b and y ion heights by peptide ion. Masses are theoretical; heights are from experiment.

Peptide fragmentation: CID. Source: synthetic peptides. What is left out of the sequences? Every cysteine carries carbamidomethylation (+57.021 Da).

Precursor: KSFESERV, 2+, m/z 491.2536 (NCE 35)
216.1343   5 [b2]
274.1874   9 [y2]
363.2027   1 [b3]
383.6901   2 [y6²⁺]
403.2299   3 [y3]
432.7141   17 [b7²⁺]
619.3046   16 [y5]
708.3199   4 [b6]
766.3730   41 [y6]
853.4050   100 [y7]
864.4210   3 [b7]

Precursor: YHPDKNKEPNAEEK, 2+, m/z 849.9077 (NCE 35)
276.1554   4 [y2]
301.1295   80 [b2]
405.1980   3 [y3]
476.2351   2 [y4]
513.2092   7 [b4]
555.2723   5 [b9²⁺]
641.3042   2 [b5]
647.8124   2 [b11²⁺]
651.3203   1 [y11²⁺]
687.3308   63 [y6]
699.8466   47 [y12²⁺]
712.3337   15 [b12²⁺]
755.3471   3 [b6]
768.3761   18 [y13²⁺]
776.8550   14 [b13²⁺]
816.3734   17 [y7]
883.4421   18 [b7]
944.4683   6 [y8]
1012.4847   20 [b8]
1058.5112   13 [y9]
1186.6062   9 [y10]
1294.6174   2 [b11]
1301.6332   3 [y11]
1398.6859   100 [y12]
1423.6600   12 [b12]

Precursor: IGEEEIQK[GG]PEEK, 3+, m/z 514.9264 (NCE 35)
171.1128   5 [b2]
251.6290   2 [y4²⁺]
276.1554   7 [y2]
300.1554   3 [b3]
372.6980   9 [y5²⁺]
405.1980   1 [y3]
429.1980   8 [b4]
436.7272   6 [y6²⁺]
493.2693   22 [y7²⁺]
502.2508   44 [y4]
558.2406   13 [b5]
622.3119   10 [y9²⁺]
634.3119   7 [b10²⁺]
671.3246   10 [b6]
686.8332   31 [y10²⁺]
698.8332   3 [b11²⁺]
715.3439   100 [y11²⁺]
744.3887   14 [y5]
799.3832   4 [b7]
872.4472   5 [y6]
1041.5211   1 [b8]

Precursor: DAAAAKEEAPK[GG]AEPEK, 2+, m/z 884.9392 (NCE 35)
258.1085   8 [b3]
329.1456   11 [b4]
373.2082   33 [y3]
400.1827   19 [b5]
502.2508   6 [y4]
528.2776   3 [b6]
556.7828   1 [y9²⁺]
573.2878   12 [y5]
621.3041   1 [y10²⁺]
657.3203   19 [b7]
685.3515   33 [y11²⁺]
720.8701   21 [y12²⁺]
756.3887   8 [y13²⁺]
786.3629   27 [b8]
791.9072   15 [y14²⁺]
811.8865   9 [b15²⁺]
815.4258   4 [y6]
827.4258   57 [y15²⁺]
857.4000   49 [b9]
912.4785   100 [y7]
983.5156   52 [y8]
1112.5582   39 [y9]
1196.5906   10 [b11]
1241.6008   61 [y10]
1267.6277   14 [b12]
1369.6958   26 [y11]
1396.6703   58 [b13]
1440.7329   11 [y12]
1493.7230   1 [b14]
1511.7700   2 [y13]
1622.7656   2 [b15]

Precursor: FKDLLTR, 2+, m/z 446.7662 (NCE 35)
175.1190   3 [y1]
276.1666   25 [y2]
373.2320   16 [y6²⁺]
389.2507   11 [y3]
391.1976   9 [b3]
502.3347   18 [y4]
504.2816   3 [b4]
617.3657   100 [b5]
718.4134   2 [b6]
745.4567   3 [y6]

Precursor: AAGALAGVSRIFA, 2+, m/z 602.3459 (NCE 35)
237.1234   25 [y2]
350.2074   5 [y3]
384.2242   6 [b5]
410.7374   2 [y8²⁺]
427.7458   15 [b10²⁺]
455.2613   13 [b6]
484.2878   34 [b11²⁺]
506.3085   10 [y4]
512.2827   3 [b7]
531.3087   4 [y11²⁺]
557.8220   100 [b12²⁺]
566.8273   1 [y12²⁺]
593.3406   19 [y5]
611.3511   4 [b8]
692.4090   5 [y6]
698.3832   7 [b9]
749.4304   20 [y7]
820.4676   13 [y8]
854.4843   22 [b10]
967.5684   83 [b11]

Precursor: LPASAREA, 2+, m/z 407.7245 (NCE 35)
211.1441   9 [b2]
282.1812   4 [b3]
302.6561   1 [y6²⁺]
351.1825   100 [y7²⁺]
363.2007   2 [b7²⁺]
369.2133   1 [b4]
375.1987   1 [y3]
446.2358   4 [y4]
533.2678   10 [y5]
604.3049   29 [y6]
701.3577   8 [y7]

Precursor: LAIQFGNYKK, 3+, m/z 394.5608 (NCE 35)
185.1284   16 [b2]
378.7056   3 [y6²⁺]
442.7349   11 [y7²⁺]
499.2769   100 [y8²⁺]
534.7955   35 [y9²⁺]
756.4039   3 [y6]

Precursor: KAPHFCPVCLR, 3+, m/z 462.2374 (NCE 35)
175.1190   2 [y1]
200.1394   1 [b2]
217.6292   1 [b4²⁺]
274.1547   34 [y4²⁺]
288.2030   3 [y2]
291.1634   10 [b5²⁺]
322.6811   26 [y5²⁺]
371.1787   38 [b6²⁺]
402.6964   15 [y6²⁺]
419.7051   7 [b7²⁺]
434.2510   23 [b4]
448.2337   22 [y3]
469.2393   3 [b8²⁺]
476.2306   19 [y7²⁺]
544.7601   25 [y8²⁺]
547.3021   6 [y4]
549.2546   4 [b9²⁺]
581.3195   5 [b5]
593.2864   69 [y9²⁺]
605.7966   2 [b10²⁺]
628.8050   45 [y10²⁺]
644.3549   100 [y5]
741.3501   4 [b6]
804.3855   10 [y6]
951.4539   4 [y7]

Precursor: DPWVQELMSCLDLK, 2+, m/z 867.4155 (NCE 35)
260.1969   17 [y2]
375.2238   41 [y3]
399.1663   72 [b3]
488.3079   21 [y4]
498.2347   66 [b4]
618.8018   3 [y10²⁺]
626.2933   41 [b5]
648.3385   41 [y5]
735.3705   100 [y6]
755.3359   52 [b6]
761.3756   7 [y12²⁺]
809.9020   7 [y13²⁺]
979.4951   24 [y8]
999.4604   55 [b8]
1086.4924   17 [b9]
1108.5377   28 [y9]
1236.5963   72 [y10]
1246.5231   10 [b10]
1335.6647   14 [y11]
1359.6072   14 [b11]
1474.6342   14 [b12]

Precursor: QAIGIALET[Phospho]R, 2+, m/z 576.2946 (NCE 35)
175.1190   2 [y1]
200.1030   5 [b2]
313.1870   12 [b3]
356.1330   5 [y2]
370.2085   4 [b4]
391.6940   2 [y6²⁺]
420.2048   6 [y7²⁺]
476.7468   23 [y8²⁺]
483.2926   34 [b5]
485.1756   24 [y3]
512.2654   4 [y9²⁺]
554.3297   23 [b6]
598.2596   27 [y4]
667.4138   3 [b7]
669.2968   100 [y5]
782.3808   10 [y6]
796.4564   2 [b8]
839.4023   36 [y7]
952.4863   15 [y8]
977.4703   2 [b9]
1023.5234   1 [y9]